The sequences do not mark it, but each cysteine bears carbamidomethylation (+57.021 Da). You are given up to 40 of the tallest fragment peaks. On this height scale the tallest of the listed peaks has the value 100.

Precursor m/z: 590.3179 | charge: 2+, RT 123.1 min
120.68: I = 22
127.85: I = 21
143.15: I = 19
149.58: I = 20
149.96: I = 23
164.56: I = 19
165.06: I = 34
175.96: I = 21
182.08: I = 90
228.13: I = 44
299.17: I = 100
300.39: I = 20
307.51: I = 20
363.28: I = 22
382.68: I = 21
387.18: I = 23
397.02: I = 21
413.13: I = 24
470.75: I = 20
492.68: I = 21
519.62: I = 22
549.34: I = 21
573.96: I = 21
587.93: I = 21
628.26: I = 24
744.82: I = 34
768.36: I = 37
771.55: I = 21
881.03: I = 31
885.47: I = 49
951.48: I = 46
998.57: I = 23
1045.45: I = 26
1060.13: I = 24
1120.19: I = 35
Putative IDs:
1. ANLLSSK(succ)ALY - possible, 40%
Neutral mass: 1178.621 Da
Explained peaks: 182.08 = y1; 768.36 = y6; 299.17 = b3; 885.47 = b8; 998.57 = b9; 387.18 = int. SK(succ)A

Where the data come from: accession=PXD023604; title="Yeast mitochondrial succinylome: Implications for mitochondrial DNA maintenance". The sample was obtained from Saccharomyces cerevisiae. Mitoplast proteins acetone-precipitated, reduced, alkylated, trypsin-digested, oxidised with H2O2, C18 SPE; 5% kept for protein background, 95% enriched with anti-succinyllysine antibody resin; LC-MS/MS on LTQ Orbitrap Elite. Recorded for this sample: material: mitochondria (mitoplasts); genotype: wild type; extract: anti-succinyllysine enrichment. Proteolysis was carried out with trypsin. The instrument in this experiment was LTQ Orbitrap Elite; ions were fragmented by HCD.